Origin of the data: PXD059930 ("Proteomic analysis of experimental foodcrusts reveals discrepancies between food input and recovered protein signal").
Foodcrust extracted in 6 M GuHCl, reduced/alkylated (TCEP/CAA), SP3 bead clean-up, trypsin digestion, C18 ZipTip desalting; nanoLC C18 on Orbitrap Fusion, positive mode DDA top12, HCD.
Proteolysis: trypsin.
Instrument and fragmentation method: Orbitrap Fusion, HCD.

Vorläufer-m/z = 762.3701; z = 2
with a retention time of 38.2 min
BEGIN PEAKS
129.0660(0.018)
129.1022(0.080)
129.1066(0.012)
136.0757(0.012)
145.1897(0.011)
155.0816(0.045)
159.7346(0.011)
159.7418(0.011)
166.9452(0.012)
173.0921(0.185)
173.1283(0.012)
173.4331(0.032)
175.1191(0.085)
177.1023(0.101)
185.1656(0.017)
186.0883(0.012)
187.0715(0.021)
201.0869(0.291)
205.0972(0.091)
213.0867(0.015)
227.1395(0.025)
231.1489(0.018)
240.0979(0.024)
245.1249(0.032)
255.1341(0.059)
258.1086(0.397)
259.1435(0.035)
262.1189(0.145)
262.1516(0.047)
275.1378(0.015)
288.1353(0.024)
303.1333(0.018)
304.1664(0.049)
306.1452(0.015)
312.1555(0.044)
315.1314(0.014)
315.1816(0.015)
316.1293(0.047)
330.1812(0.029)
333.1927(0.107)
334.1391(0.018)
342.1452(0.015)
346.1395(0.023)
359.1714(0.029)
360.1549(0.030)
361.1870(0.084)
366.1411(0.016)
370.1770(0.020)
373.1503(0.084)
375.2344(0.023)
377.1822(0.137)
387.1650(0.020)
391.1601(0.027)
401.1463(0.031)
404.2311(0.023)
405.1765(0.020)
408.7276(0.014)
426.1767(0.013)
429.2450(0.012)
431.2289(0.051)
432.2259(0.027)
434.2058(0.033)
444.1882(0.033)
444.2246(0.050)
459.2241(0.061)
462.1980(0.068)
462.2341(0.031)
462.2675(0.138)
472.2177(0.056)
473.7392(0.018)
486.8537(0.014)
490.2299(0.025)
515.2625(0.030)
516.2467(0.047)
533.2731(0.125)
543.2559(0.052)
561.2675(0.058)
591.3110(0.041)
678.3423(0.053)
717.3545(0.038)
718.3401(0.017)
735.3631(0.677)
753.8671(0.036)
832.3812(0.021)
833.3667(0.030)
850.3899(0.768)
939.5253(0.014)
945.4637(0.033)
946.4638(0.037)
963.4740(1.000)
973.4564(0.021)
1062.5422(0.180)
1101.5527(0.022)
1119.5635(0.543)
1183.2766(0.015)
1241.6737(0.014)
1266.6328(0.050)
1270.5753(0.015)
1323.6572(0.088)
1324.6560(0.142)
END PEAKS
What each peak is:
175.1191,y_1
262.1516,y_2
375.2344,y_3
462.2675,y_4
591.3110,y_5
678.3423,y_6
735.3631,y_7
850.3899,y_8
963.4740,y_9
1062.5422,y_10
1119.5635,y_11
1266.6328,y_12
1323.6572,y_13
201.0869,b_2
258.1086,b_3
405.1765,b_4
462.1980,b_5
561.2675,b_6
245.1249,y_2-NH3
717.3545,y_7-H2O
718.3401,y_7-NH3
832.3812,y_8-H2O
833.3667,y_8-NH3
945.4637,y_9-H2O
1101.5527,y_11-H2O
240.0979,b_3-H2O
387.1650,b_4-H2O
444.1882,b_5-H2O
543.2559,b_6-H2O
173.0921,a_2
377.1822,a_4
434.2058,a_5
533.2731,a_6
177.1023,int(GF-CO)
187.0715,int(EG)
205.0972,int(GF)
262.1189,int(GFG)
304.1664,int(FGV)
316.1293,int(EGF-H2O)
334.1391,int(EGF)
361.1870,int(GFGV)
391.1601,int(EGFG)
946.4638,y_9-H2O isotope
ID: AEGFGVIDGSESLSR (99%)
Modifications: none; Calculated mass: 1522.7264 Da; Precursor mass error: -0.5 ppm; Intensity explained: 78%; Neutral mass: 1522.726 Da; Residues the ladder does not order: A1-E2